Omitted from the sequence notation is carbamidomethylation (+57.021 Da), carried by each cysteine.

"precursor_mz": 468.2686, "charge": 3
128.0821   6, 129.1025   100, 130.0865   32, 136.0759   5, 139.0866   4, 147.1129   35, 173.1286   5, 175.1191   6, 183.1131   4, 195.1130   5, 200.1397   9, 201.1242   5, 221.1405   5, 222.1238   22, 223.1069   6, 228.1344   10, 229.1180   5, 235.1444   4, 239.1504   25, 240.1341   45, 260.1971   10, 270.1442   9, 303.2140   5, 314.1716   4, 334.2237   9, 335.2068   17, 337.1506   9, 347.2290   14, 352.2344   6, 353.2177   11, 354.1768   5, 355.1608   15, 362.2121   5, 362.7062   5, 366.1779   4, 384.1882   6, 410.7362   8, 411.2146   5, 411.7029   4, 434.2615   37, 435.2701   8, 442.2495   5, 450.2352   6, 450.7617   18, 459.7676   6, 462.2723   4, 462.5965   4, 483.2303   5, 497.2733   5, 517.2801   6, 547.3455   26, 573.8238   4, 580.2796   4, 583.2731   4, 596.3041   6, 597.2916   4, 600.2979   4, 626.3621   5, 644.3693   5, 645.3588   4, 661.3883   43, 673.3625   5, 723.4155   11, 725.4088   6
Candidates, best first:
1. QKIDEKNLSSIK: 99%
Monoisotopic mass: 1401.7827 Da; Share of listed intensity explained: 66%; Taxon: Homo sapiens; Observed mass: 1401.784 Da
Peaks accounted for: y(1)-18 = 129.1025 | y(1)-17 = 130.0865 | y(1) = 147.1129 | int. LS-28 = 173.1286 | int. LS-18 = 183.1131 | int. NL-28 = 200.1397 | int. LS = 201.1242 | int. NL = 228.1344 | int. ID = 229.1180 | b(2)-18 = 239.1504 | b(2)-17 = 240.1341 | y(2) = 260.1971 | y(3) = 347.2290 | b(3)-18 = 352.2344 | b(3)-17 = 353.2177 | b(6)-18(2+) = 362.7062 | y(4) = 434.2615 | y(8)-18(2+) = 450.7617 | y(8)(2+) = 459.7676 | precursor-17(3+) = 462.5965 | y(9)(2+) = 517.2801 | y(5) = 547.3455 | y(10)(2+) = 573.8238 | b(5)-18 = 596.3041 | b(5)-17 = 597.2916 | y(6) = 661.3883

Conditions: This one is from Homo sapiens. Protease for the digest: trypsin. Fragment ions were generated by HCD.